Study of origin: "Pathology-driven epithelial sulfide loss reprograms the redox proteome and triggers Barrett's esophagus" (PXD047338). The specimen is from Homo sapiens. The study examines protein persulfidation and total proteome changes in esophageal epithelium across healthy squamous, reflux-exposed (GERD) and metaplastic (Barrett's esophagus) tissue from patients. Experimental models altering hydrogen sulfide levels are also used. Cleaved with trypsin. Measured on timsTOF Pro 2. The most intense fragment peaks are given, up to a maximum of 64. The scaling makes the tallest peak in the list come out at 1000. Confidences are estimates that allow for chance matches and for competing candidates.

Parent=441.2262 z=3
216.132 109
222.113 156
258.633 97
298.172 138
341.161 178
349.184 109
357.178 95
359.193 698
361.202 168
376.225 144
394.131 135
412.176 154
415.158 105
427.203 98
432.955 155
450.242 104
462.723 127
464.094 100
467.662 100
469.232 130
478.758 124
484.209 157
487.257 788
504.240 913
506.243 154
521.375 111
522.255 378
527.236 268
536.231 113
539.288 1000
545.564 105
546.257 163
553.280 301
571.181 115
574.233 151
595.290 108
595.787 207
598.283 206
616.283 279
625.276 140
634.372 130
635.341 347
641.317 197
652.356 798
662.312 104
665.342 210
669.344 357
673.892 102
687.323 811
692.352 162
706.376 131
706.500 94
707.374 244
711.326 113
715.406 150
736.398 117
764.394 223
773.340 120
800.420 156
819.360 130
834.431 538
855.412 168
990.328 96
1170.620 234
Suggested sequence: SKAEAEALYQ[Ammonia-loss]TK, 65%
Identified fragments: 216.13 (b2) | 359.19 (y3) | 469.23 (b5-H2O) | 487.26 (b5) | 504.24 (y4-H2O) | 522.26 (y4) | 598.28 (b6-H2O) | 616.28 (b6) | 635.34 (y5) | 687.32 (b7) | 706.38 (y6) | 800.42 (b8)